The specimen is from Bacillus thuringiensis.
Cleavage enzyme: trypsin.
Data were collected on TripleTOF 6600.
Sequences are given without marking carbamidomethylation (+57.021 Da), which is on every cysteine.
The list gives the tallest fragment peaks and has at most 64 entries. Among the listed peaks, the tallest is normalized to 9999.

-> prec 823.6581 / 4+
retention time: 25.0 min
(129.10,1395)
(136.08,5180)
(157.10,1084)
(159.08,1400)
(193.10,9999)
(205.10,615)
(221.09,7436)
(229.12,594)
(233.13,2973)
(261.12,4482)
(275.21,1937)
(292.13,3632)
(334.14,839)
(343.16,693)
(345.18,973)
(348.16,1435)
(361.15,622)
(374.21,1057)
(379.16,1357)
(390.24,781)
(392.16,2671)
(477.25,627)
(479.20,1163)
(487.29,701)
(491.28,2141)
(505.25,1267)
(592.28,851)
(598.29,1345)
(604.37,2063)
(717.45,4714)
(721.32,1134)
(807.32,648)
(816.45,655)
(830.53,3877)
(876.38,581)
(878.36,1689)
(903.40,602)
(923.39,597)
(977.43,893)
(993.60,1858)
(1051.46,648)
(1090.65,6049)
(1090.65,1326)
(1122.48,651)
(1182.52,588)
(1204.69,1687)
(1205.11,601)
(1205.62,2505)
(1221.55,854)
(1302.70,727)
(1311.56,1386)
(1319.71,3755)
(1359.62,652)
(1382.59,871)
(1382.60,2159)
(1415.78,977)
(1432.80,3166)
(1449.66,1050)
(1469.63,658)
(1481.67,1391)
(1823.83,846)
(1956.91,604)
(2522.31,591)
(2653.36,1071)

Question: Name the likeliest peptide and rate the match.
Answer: GYASPYMITDSDKMEAVLDNPYILITDKK 99%

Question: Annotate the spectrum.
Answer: 129.10 -> y1-H2O, 136.08 -> Imm-Y, 193.10 -> a2, 221.09 -> b2, 233.13 -> int. PY-CO, 261.12 -> int. PY, 275.21 -> y2, 292.13 -> b3, 343.16 -> int. LDN, 345.18 -> int. TDK, 348.16 -> int. SPY, 361.15 -> b4-H2O, 374.21 -> int. PYI, 379.16 -> b4, 390.24 -> y3, 392.16 -> int. PYM, 487.29 -> int. PYIL, 491.28 -> y4, 505.25 -> int. PYMI, 604.37 -> y5, 717.45 -> y6, 721.32 -> int. PYMITD, 830.53 -> y7, 993.60 -> y8, 1090.65 -> y9, 1204.69 -> y10, 1205.11 -> y21(2+), 1302.70 -> y11-NH3, 1319.71 -> y11, 1415.78 -> y12-NH3, 1432.80 -> y12, 2522.31 -> y22, 2653.36 -> y23